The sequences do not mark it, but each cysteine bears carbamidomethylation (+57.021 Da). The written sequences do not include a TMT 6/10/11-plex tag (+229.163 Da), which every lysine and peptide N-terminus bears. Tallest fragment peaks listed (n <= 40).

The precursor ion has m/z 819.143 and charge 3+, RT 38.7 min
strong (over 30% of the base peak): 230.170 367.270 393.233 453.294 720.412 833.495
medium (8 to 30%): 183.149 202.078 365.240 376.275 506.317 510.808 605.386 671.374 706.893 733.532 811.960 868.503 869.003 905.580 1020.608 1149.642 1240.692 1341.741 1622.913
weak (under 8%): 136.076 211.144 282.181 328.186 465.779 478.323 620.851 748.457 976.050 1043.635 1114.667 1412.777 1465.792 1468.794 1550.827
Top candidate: YIVDIPIATGYN(+0.98)GDKK - 0.99
Mods: deamidation on N12; Monoisotopic mass: 2454.3979 Da; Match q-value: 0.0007; Measured neutral mass: 2454.407 Da; Stretches of unproven order: P6-I7, G10-Y11, G13-D14
Ion assignments:
- 136.076: Imm-Y
- 183.149: int IP-CO
- 211.144: int IP
- 230.170: cleaved tag
- 282.181: int PIA
- 328.186: int IVD
- 365.240: a1
- 367.270: y2^2
- 376.275: y1
- 393.233: b1
- 453.294: y4^2
- 478.323: a2
- 506.317: b2
- 510.808: y5^2
- 605.386: b3
- 620.851: y7^2
- 671.374: y8^2
- 706.893: y9^2
- 720.412: b4
- 733.532: y2
- 811.960: y11^2
- 833.495: b5
- 868.503: y12^2
- 869.003: y12^2 iso1
- 905.580: y4
- 1020.608: y5
- 1043.635: b7
- 1114.667: b8
- 1240.692: y7
- 1341.741: y8
- 1412.777: y9
- 1550.827: b12
- 1622.913: y11

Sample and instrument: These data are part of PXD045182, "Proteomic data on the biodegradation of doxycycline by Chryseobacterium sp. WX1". The specimen is from Chryseobacterium sp. P567. A doxycycline-degrading bacterium, Chryseobacterium sp. WX1, was studied to understand the molecular basis of doxycycline degradation. Cells were grown in triplicate in degradation medium with or without doxycycline (50 mg/L) for 24 h, and proteomes were compared by TMT-labelled quantitative proteomics, with the pooled TMT sample fractionated into 14 runs. Sample details: strain: WX1; material: cells; time: 24 h; medium: doxycycline degradation medium. Digestion: trypsin. Acquired on Orbitrap Exploris 480 with HCD.